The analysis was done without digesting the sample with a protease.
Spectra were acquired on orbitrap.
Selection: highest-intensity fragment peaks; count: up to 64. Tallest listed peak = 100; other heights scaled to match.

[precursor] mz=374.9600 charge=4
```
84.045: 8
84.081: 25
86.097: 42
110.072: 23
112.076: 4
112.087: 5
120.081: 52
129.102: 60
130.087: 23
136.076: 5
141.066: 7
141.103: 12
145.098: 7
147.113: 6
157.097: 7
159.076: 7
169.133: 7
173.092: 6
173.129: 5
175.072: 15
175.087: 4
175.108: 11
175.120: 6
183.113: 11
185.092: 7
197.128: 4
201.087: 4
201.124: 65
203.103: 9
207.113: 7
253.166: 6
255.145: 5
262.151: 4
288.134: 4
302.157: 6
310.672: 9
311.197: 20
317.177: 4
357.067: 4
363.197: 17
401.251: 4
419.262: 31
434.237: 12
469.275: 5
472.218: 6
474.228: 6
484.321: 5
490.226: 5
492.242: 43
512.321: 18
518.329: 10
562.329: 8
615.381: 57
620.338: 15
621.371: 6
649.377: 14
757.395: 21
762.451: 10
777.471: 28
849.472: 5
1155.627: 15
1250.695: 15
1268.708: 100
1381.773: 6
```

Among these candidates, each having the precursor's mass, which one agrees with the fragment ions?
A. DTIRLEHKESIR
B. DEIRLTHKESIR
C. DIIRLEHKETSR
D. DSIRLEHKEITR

C: DIIRLEHKETSR. Series b and y, matched ions: 2 for A, 2 for B, 9 for C and 2 for D.

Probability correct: 99%
What each peak is: 84.045: immonium E-H2O, 84.081: immonium K-NH3, 86.097: immonium L/I, 110.072: immonium H, 112.087: immonium R-NH3, 175.120: y1, 201.124: a2, 262.151: y2, 302.157: y5-NH3²⁺, 310.672: y5²⁺, 363.197: y3, 474.228: y4-H2O, 492.242: y4, 512.321: internal IRLE, 620.338: y5, 757.395: y6, 1155.627: y9, 1250.695: y10-H2O, 1268.708: y10